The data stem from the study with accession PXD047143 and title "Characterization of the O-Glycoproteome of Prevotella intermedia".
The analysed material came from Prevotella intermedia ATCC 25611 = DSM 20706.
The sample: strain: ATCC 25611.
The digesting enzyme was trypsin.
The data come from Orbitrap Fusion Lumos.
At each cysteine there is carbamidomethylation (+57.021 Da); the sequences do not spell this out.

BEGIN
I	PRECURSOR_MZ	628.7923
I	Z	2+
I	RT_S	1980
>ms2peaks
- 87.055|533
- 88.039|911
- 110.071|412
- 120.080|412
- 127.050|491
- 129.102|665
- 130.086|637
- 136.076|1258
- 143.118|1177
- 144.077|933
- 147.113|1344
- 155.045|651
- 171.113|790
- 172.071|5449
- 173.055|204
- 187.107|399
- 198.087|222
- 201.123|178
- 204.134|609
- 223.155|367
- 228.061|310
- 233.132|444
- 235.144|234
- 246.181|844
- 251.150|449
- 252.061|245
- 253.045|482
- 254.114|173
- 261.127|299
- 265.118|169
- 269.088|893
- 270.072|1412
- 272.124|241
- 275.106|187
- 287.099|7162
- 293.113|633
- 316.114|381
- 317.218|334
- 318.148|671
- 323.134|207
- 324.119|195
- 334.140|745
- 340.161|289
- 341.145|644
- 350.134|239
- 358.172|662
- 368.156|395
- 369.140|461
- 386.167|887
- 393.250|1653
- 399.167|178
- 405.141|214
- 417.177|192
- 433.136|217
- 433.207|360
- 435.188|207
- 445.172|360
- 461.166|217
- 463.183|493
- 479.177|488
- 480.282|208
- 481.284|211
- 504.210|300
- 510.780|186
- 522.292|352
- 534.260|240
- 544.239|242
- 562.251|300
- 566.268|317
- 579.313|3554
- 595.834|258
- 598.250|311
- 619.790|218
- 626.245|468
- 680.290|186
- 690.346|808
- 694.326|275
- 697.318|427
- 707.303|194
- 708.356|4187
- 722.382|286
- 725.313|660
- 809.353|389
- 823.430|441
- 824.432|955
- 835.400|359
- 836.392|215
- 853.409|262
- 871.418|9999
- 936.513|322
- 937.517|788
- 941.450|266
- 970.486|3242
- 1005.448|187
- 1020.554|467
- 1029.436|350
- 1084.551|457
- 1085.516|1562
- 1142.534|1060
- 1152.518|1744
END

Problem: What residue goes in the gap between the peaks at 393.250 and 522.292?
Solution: The match is glutamate (E): gap 129.042, residue mass 129.043.

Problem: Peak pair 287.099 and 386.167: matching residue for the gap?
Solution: The difference is 99.068, which corresponds to valine (V), residue mass 99.068.

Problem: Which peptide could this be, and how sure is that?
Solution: NGDVYEGEFVK, 99%

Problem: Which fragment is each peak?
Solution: {"y1": 147.113, "y2": 246.181, "y3": 393.250, "y4": 522.292, "y5": 579.313, "y6": 708.356, "y7": 871.418, "y8": 970.486, "y9": 1085.516, "y10": 1142.534, "b2": 172.071, "b3": 287.099, "b4": 386.167, "y1-18": 129.102, "y1-17": 130.086, "y6-18": 690.346, "y7-18": 853.409, "y9-18(2+)": 534.260, "b2-17": 155.045, "b3-18": 269.088, "b3-17": 270.072, "b4-18": 368.156, "b4-17": 369.140, "a1": 87.055, "a2": 144.077, "a4": 358.172, "parent-18(2+)": 619.790, "internal GD": 173.055, "internal YE-28": 265.118, "internal GDV": 272.124, "internal YE": 293.113, "internal EGE": 316.114, "internal GEF": 334.140, "internal YEG": 350.134, "internal GEFV": 433.207, "internal GDVY": 435.188, "internal EGEF": 463.183, "internal YEGE": 479.177, "Imm-D": 88.039, "Imm-F": 120.080, "Imm-Y": 136.076}
Another precursor seems to contribute: AVM[+15.9949]LTNQYLGK, charge 2, m/z 627.33; its peaks: b2 171.113, y2 204.134, y3 317.218, b3 318.148, y4 480.282, y6 722.382, y7 823.430, y8 936.513